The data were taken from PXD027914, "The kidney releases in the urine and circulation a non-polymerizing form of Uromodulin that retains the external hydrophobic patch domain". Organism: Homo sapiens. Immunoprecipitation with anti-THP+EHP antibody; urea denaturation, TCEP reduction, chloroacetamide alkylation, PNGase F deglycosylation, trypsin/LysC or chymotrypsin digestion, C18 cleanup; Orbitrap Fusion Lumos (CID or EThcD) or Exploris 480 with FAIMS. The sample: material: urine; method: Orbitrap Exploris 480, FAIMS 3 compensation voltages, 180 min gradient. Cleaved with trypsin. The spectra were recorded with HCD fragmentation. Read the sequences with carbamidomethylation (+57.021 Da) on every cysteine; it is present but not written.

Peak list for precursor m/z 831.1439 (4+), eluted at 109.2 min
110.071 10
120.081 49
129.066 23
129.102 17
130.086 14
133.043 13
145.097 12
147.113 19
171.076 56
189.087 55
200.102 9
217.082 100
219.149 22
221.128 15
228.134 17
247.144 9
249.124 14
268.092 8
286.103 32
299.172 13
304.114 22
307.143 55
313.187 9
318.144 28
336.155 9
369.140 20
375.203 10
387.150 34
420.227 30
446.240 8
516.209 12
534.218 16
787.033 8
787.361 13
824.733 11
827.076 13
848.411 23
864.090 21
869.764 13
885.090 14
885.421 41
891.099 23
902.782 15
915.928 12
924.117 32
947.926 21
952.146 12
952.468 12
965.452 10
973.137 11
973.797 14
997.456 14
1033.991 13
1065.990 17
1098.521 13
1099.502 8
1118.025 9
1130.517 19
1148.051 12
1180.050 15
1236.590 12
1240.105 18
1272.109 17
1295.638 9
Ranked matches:
1) TN[+0.9840]STFVQALVEHVKEECDRLGPGM[+15.9949]ADICK (confidence 55%)
2) TN[+0.9840]STFVQALVEHVKEECDRLGP[+15.9949]GMADICK (confidence 45%)
From protein: Prosaposin (PSAP, P07602)
Observed mass: 3320.546 Da
Fragment matches, taking the likeliest candidate: Imm-H (110.071), Imm-F (120.081), y1-H2O (129.102), y1-NH3 (130.086), Imm-C(cam) (133.043), y1 (147.113), a2 (189.087), QA internal (200.102), b2 (217.082), FV-CO internal (219.149), TF-CO internal (221.128), VQ internal (228.134), FV internal (247.144), TF internal (249.124), b3-H2O (286.103), VQA internal (299.172), b3 (304.114), y2 (307.143), QAL internal (313.187), STF-H2O internal (318.144), STF internal (336.155), FVQ internal (375.203), b4-H2O (387.150), y3 (420.227), FVQA internal (446.240), b5-H2O (534.218), y20+++ (787.033), y20+++ 13C (787.361), y21+++ (824.733), y22+++ (848.411), y23+++ (891.099), y16-CH4SO++ (915.928), y24+++ (924.117), y16++ (947.926), y25+++ (973.137), y17++ (997.456), y18-CH4SO++ (1033.991), y18++ (1065.990), y19++ (1130.517), y20-CH4SO++ (1148.051), y20++ (1180.050), y21++ (1236.590), y22-CH4SO++ (1240.105), y22++ (1272.109)